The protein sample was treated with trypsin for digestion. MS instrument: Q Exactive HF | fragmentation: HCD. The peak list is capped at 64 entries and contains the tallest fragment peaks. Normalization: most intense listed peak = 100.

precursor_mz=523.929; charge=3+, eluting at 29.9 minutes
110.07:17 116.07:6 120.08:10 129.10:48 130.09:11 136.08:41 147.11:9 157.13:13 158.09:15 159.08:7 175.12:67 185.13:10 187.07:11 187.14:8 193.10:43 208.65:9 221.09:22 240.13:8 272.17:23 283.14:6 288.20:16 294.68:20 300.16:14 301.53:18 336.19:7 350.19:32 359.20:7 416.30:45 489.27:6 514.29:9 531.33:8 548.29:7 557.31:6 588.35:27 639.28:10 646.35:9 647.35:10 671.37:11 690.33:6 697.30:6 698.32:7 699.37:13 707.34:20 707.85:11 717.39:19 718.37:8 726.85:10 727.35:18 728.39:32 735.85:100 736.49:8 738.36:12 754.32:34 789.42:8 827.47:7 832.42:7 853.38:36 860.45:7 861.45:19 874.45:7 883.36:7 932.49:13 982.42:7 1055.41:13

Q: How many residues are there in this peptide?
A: 13 amino acid residues.

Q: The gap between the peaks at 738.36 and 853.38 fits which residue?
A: The residue mass of aspartate (D) is 115.03, which matches the gap of 115.02.

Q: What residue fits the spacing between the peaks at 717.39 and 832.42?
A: For a gap of 115.03, the match is aspartate (D), with residue mass 115.03.

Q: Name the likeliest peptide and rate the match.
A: VGYRFDDEGN(deam)KIR
Confidence: 0.99

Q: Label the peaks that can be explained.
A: 120.08 -> immonium F; 129.10 -> a2; 136.08 -> immonium Y; 158.09 -> y1-NH3; 159.08 -> int EG-CO; 175.12 -> y1; 187.07 -> int EG; 193.10 -> int GY-CO; 208.65 -> y3++; 221.09 -> int GY; 288.20 -> y2; 294.68 -> y5++; 350.19 -> y6-H2O++; 359.20 -> y6++; 416.30 -> y3; 514.29 -> y4-NH3; 531.33 -> y4; 588.35 -> y5; 698.32 -> b12++; 699.37 -> y6-H2O; 707.34 -> y11++; 717.39 -> y6; 726.85 -> y12-H2O++; 727.35 -> y12-NH3++; 735.85 -> y12++; 738.36 -> b6; 832.42 -> y7; 853.38 -> b7; 982.42 -> b8

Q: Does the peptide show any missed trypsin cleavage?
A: Cleavage did not occur after R4 and K11; the total is 2.